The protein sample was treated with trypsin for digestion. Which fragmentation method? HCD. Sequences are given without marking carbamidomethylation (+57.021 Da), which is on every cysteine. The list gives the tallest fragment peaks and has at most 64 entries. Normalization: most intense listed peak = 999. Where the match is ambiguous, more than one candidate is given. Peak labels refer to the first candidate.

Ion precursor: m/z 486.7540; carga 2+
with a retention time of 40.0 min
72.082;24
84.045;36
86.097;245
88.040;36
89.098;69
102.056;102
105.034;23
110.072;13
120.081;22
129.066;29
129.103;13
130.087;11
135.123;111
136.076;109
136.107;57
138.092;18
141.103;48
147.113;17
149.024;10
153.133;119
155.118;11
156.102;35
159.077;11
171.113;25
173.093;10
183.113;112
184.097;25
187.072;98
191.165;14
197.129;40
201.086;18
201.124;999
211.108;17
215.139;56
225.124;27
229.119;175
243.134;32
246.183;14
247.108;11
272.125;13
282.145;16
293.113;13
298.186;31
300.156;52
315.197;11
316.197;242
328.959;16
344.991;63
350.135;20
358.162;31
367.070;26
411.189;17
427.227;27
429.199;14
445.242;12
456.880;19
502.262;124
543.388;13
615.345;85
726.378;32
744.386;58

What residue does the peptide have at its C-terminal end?
The residue is lysine (K).

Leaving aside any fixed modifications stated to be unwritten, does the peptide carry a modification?
Yes, the peptide carries a heavy SILAC label on K8.

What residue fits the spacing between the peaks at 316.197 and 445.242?
The match is glutamate (E): gap 129.045, residue mass 129.043.

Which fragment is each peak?
| m/z | ion |
|---|---|
| 153.133 | y1 |
| 316.197 | y2 |
| 445.242 | y3 |
| 502.262 | y4 |
| 615.345 | y5 |
| 744.386 | y6 |
| 229.119 | b2 |
| 358.162 | b3 |
| 135.123 | y1-18 |
| 136.107 | y1-17 |
| 298.186 | y2-18 |
| 427.227 | y3-18 |
| 726.378 | y6-18 |
| 211.108 | b2-18 |
| 88.040 | a1 |
| 201.124 | a2 |
| 159.077 | GE-28 internal |
| 171.113 | IG internal |
| 187.072 | GE internal |
| 215.139 | LE-28 internal |
| 225.124 | LE-18 internal |
| 243.134 | LE internal |
| 282.145 | EIG-18 internal |
| 293.113 | EY internal |
| 300.156 | EIG internal |
| 350.135 | GEY internal |
| 429.199 | EIGE internal |
| 84.045 | E-18 immonium |
| 86.097 | L/I immonium |
| 102.056 | E immonium |
| 136.076 | Y immonium |

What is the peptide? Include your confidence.
DLEIGEYK(+6.02)
ID confidence: 0.99

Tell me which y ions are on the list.
y1, y2, y3, y4, y5 and y6.

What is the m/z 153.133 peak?
The identity of the m/z 153.133 peak is y1: the last residue (K), charge 1+.